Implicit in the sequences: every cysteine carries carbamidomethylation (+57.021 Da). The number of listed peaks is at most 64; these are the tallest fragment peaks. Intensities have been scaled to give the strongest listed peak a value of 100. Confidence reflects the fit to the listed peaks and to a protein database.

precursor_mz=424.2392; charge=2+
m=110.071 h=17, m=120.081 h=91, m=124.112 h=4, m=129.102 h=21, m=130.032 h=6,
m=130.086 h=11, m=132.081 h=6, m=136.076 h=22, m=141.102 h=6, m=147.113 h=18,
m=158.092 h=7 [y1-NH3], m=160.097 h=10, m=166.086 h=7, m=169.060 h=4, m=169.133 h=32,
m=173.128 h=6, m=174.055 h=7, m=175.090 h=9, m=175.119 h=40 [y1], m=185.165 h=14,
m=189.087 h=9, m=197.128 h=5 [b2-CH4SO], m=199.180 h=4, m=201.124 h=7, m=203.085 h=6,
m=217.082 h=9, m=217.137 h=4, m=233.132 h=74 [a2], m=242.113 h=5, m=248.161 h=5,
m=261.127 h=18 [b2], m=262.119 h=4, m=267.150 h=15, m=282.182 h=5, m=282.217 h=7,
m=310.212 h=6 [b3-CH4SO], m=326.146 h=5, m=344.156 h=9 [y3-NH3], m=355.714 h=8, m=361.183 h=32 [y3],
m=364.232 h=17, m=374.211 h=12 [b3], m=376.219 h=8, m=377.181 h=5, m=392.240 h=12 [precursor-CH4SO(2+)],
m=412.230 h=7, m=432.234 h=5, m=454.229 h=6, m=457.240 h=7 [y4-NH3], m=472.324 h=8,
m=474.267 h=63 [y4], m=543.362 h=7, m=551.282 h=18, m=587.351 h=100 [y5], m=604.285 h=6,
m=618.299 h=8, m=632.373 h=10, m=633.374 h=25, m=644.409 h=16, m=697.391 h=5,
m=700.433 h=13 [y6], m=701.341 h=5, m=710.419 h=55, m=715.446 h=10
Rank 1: M(ox)IIIGER
Chance of being right: 99%
Calculated monoisotopic mass: 846.4633 Da; Precursor mass error: +0.6 ppm; Intensity explained: 40%; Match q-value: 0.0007; Neutral mass: 846.464 Da

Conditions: Digested with trypsin. Mass spectrometer Orbitrap Exploris 480, fragmentation HCD.